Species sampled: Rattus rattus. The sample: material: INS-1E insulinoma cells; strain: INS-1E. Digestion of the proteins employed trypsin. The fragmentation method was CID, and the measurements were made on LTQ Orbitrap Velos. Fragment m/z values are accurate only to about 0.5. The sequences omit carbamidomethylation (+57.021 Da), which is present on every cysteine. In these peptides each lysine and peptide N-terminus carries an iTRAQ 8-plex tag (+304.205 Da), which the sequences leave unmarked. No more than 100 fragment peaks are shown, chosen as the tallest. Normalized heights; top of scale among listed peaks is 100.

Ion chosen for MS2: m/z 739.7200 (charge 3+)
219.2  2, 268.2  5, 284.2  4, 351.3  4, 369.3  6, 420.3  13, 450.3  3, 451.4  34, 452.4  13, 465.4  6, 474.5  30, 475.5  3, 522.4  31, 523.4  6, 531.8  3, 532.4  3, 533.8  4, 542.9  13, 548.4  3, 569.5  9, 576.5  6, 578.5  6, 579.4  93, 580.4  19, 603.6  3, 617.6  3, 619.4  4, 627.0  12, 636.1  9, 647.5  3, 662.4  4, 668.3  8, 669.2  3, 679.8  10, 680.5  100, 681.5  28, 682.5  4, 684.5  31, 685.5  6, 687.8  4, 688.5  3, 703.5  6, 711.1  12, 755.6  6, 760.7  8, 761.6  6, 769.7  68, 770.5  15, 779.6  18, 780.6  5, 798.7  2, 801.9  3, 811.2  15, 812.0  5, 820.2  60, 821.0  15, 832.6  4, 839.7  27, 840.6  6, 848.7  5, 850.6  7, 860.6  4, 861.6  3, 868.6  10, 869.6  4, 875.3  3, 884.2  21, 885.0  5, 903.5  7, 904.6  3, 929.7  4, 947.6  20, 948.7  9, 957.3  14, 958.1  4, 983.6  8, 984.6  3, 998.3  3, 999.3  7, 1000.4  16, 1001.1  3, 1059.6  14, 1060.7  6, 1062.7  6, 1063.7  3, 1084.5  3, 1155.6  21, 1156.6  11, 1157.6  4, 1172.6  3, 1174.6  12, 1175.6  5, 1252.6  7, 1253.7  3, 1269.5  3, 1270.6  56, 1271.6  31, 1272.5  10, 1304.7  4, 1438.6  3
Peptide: M(ox)SESLDTADPAVTGAK
Estimated probability: 99%
Mods: oxidation on M1 | Calculated monoisotopic mass: 2216.1456 Da | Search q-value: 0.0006 | Neutral mass: 2216.138 Da | Order not shown by the fragments: M1-E3, S4-L5
Peak assignments: 451.4 is y1+ | 522.4 is y2+ | 579.4 is y3+ | 680.5 is y4+ | 779.6 is y5+ | 850.6 is y6+ | 947.6 is y7+ | 474.5 is y7++ | 1062.7 is y8+ | 531.8 is y8++ | 668.3 is b3+ | 868.6 is b5+ | 983.6 is b6+ | 1084.5 is b7+ | 542.9 is b7++ | 1155.6 is b8+ | 1270.6 is b9+ | 636.1 is b9++ | 684.5 is b10++ | 769.7 is b12++ | 820.2 is b13++ | 884.2 is b15++ | 662.4 is y4-H2O+ | 832.6 is y6-H2O+ | 929.7 is y7-H2O+ | 569.5 is b8-H2O++ | 1252.6 is b9-H2O+ | 627.0 is b9-H2O++ | 711.1 is b11-H2O++ | 760.7 is b12-H2O++ | 811.2 is b13-H2O++ | 523.4 is y2+ isotope | 580.4 is y3+ isotope | 669.2 is b3+ isotope | 681.5 is y4+ isotope | 780.6 is y5+ isotope | 869.6 is b5+ isotope | 948.7 is y7+ isotope | 984.6 is b6+ isotope | 1063.7 is y8+ isotope | 1156.6 is b8+ isotope | 1253.7 is b9-H2O+ isotope | 1271.6 is b9+ isotope